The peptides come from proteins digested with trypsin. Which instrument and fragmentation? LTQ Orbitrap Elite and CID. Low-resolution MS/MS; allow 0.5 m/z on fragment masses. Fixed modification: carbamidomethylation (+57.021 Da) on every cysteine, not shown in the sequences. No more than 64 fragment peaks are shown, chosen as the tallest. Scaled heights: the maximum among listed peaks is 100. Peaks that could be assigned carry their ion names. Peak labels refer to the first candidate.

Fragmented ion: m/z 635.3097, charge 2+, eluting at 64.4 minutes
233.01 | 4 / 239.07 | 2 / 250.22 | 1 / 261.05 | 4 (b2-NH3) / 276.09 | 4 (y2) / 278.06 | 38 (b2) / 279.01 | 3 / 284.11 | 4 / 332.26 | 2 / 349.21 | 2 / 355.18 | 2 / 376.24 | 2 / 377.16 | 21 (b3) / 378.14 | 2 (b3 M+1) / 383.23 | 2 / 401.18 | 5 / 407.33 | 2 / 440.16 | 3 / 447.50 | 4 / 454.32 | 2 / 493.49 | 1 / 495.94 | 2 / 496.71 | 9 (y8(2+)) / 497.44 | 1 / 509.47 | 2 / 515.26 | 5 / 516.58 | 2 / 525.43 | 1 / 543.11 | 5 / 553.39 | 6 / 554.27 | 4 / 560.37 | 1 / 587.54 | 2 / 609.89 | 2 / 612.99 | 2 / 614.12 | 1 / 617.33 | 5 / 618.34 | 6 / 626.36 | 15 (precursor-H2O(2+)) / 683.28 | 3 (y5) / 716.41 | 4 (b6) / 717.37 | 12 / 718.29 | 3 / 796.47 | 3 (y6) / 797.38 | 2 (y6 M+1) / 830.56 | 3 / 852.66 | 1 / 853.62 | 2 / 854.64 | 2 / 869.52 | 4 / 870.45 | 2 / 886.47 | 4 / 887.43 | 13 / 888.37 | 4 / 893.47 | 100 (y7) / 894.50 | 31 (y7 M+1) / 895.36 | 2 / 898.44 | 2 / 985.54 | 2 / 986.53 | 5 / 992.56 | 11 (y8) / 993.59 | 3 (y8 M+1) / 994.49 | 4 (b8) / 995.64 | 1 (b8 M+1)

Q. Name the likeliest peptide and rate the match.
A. YNVPIEYDTR, secure, 99%